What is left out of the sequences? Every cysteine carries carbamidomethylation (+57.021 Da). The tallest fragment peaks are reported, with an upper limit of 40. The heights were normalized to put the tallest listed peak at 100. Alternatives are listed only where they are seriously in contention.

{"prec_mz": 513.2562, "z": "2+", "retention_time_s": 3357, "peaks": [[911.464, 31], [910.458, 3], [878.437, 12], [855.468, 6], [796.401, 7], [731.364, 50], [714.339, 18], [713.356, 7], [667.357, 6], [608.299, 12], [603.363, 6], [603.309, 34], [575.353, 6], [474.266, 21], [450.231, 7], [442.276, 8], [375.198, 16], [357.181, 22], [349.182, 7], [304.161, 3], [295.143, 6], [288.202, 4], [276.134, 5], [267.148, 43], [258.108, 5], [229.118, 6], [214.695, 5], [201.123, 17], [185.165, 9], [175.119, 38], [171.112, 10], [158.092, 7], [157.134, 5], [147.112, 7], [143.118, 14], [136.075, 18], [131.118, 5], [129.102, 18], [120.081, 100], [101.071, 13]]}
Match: FFQEVAER - 0.99
Mods: none
Formula: C47H68N12O14
Calculated monoisotopic mass: 1024.4978 Da
Precursor error: +0.1 ppm
Bond coverage: 7 of 7
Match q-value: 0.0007
Protein: beta-N-acetylhexosaminidase (HEXB, A0A2B4S6E3)
Residues: 681-688
Assignments: 175.12 (y1), 304.16 (y2), 375.20 (y3), 474.27 (y4), 603.31 (y5), 731.36 (y6), 878.44 (y7), 295.14 (b2), 158.09 (y1-NH3), 713.36 (y6-H2O), 714.34 (y6-NH3), 267.15 (a2), 143.12 (int(VA-CO)), 171.11 (int(VA)), 201.12 (int(EV-CO)), 229.12 (int(EV)), 258.11 (int(QE)), 276.13 (int(FQ)), 101.07 (Q immonium), 120.08 (F immonium)

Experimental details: The proteins underwent trypsin digestion. Acquisition instrument: Q Exactive HF.